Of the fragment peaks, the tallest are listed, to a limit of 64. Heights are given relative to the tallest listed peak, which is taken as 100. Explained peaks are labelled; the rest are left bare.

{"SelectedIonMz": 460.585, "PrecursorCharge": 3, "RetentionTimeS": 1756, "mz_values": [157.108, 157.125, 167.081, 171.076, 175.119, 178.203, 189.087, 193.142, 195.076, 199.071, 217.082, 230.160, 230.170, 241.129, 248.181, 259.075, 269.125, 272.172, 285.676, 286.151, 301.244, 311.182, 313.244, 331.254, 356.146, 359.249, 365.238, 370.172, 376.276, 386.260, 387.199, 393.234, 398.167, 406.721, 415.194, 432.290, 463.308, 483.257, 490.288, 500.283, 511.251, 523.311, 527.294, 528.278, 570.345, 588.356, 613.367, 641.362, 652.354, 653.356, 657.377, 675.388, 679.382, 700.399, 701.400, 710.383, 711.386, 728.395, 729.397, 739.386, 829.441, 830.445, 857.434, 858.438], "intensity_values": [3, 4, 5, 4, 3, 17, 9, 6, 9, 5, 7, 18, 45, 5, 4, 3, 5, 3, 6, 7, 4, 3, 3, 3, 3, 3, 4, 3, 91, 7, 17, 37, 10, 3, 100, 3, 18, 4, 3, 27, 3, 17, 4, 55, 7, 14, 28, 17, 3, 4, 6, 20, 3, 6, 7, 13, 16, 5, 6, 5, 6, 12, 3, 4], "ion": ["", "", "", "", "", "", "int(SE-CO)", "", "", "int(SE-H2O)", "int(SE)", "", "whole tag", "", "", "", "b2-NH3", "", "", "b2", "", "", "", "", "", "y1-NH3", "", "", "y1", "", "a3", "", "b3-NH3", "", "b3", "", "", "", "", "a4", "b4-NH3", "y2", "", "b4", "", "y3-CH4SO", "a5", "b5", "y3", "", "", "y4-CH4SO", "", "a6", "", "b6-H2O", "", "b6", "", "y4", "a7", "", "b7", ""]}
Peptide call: REEILSEM[Oxidation]K[TMT6plex] 99%
Modifications: oxidation on M8 and a TMT 6/10/11-plex tag on K9; Matched intensity: 67%; Source protein: APOBEC1 complementation factor (A1cf, Q5YD48); Species: Mus musculus; Precursor neutral mass: 1378.733 Da; Order taken from the database: R1-E2

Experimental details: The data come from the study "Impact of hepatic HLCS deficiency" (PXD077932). The sample was prepared from Mus musculus. Recorded for this sample: run type: fraction series; material: liver; genotype: Hlcs floxed; time: 24 h fasted; tmt mix: eGFP-injected control and iCre-injected Hlcs liver knockout; fraction: 13. Peptides were produced with trypsin as the protease. Instrument: Orbitrap Fusion Lumos, HCD.